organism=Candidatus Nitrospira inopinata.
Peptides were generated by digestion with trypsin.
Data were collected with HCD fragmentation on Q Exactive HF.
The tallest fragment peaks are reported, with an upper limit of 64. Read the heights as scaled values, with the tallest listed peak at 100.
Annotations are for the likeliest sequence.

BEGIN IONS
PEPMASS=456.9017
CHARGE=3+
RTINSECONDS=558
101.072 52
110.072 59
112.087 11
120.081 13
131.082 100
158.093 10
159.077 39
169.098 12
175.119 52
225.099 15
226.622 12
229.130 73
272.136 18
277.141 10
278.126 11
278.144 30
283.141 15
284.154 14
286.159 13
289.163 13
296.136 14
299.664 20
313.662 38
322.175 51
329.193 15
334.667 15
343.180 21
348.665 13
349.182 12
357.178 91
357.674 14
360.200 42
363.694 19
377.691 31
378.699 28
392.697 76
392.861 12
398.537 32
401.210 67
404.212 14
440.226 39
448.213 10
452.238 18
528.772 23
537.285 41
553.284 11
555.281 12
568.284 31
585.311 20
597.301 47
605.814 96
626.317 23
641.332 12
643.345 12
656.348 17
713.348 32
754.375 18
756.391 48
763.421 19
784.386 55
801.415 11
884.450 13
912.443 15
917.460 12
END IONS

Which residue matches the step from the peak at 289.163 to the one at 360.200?
Gap: 71.037 | Match: alanine (A) | Residue mass: 71.037

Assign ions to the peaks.
175.12 (y1); 289.16 (y2); 360.20 (y3); 229.13 (y4^2+); 585.31 (y5); 656.35 (y6); 917.46 (y8); 537.29 (y9^2+); 605.81 (y10^2+); 404.21 (y10^3+); 641.33 (y11^2+); 159.08 (b2); 296.14 (b3); 452.24 (b4); 226.62 (b4^2+); 713.35 (b6); 357.18 (b6^2+); 784.39 (b7); 392.70 (b7^2+); 912.44 (b8); 158.09 (y1-17); 272.14 (y2-17); 440.23 (y4-17); 568.28 (y5-17); 528.77 (y9-17^2+); 597.30 (y10-17^2+); 278.13 (b3-18); 348.67 (b6-17^2+); 448.21 (b8-17^2+); 131.08 (a2); 756.39 (a7); 884.45 (a8); 169.10 (internal-PA); 283.14 (internal-PAN); 555.28 (internal-HRFN); 101.07 (Q immonium); 110.07 (H immonium); 112.09 (R-17 immonium); 120.08 (F immonium)

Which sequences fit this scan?
* SAHRFNAQPANR, 0.99